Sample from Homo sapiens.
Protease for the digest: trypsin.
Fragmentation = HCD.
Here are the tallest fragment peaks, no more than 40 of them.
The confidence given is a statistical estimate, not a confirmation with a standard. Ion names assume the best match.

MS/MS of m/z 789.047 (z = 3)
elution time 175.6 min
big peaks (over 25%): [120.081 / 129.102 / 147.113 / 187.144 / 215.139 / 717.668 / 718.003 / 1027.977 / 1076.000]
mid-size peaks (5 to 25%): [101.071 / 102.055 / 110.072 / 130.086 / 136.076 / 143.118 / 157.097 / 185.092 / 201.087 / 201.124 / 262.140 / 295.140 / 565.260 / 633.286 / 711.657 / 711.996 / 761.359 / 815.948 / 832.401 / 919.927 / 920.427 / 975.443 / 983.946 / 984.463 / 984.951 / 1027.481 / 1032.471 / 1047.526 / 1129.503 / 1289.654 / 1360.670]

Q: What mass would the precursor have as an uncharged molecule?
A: 2364.119 Da, where the mass equals 3 times (m/z − 1.00728).

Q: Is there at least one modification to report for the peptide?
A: No, there is none to report.

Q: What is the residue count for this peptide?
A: 21 residues long.

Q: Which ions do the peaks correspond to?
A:
y1 147.11
y2 262.14
y6 761.36
y7 832.40
y9 1047.53
y11 1289.65
y12 1360.67
y16^2 919.93
y17^2 983.95
y18^2 1027.48
y19^2 1076.00
y19^3 717.67
b2 215.14
y1-H2O 129.10
y1-NH3 130.09
y17-NH3^2 975.44
a2 187.14
immonium Q 101.07
immonium E 102.06
y19^3 13C 718.00
y16^2 13C 920.43
y18^2 13C 1027.98

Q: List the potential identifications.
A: TLPSQSEMMAEISKAQEEIDK [firm]